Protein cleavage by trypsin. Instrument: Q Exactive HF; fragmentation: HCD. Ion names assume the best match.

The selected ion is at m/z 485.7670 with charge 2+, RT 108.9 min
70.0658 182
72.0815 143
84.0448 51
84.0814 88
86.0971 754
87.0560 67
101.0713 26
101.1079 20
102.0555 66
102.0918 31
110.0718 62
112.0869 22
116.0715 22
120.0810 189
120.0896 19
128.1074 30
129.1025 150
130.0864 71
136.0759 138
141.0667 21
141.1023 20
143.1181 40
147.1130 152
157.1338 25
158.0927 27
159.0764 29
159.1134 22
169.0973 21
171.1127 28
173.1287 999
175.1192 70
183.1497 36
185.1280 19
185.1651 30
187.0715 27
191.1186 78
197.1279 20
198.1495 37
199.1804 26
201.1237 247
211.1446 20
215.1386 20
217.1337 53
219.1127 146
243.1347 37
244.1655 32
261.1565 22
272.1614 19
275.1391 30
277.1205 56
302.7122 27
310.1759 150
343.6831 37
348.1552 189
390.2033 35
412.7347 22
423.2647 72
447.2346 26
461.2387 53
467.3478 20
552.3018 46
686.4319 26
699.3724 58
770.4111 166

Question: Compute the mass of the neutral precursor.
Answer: Take the m/z, subtract 1.00728, multiply what remains by 2, and you get 969.519 Da.

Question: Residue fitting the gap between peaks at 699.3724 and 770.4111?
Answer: Delta = 71.0387; match: alanine (A) (residue mass 71.0371).

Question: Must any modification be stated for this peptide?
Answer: No reportable modification.

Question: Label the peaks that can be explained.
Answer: 147.11 y1, 310.18 y2, 423.26 y3, 552.30 y4, 699.37 y5, 770.41 y6, 201.12 b2, 272.16 b3, 129.10 y1-18, 130.09 y1-17, 173.13 a2, 244.17 a3, 157.13 int(LA-28), 185.13 int(LA), 191.12 int(AF-28), 215.14 int(EL-28), 219.11 int(AF), 243.13 int(EL), 277.12 int(FE), 348.16 int(AFE), 390.20 int(FEL), 461.24 int(LAFE), 84.04 imm(E-18), 84.08 imm(K-17), 86.10 imm(L/I), 101.11 imm(K), 102.06 imm(E), 120.08 imm(F), 136.08 imm(Y)

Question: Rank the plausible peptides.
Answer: SLAFELYK (prob. 0.99)

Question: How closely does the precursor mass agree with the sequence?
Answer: A theoretical m/z of 485.7658 puts the error at +2.4 ppm.

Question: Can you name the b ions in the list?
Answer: b2 and b3.

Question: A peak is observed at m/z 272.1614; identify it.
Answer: It is b3 at m/z 272.1614: the first 3 residues (SLA), charge 1+.

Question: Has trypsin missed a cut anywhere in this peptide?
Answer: There are none.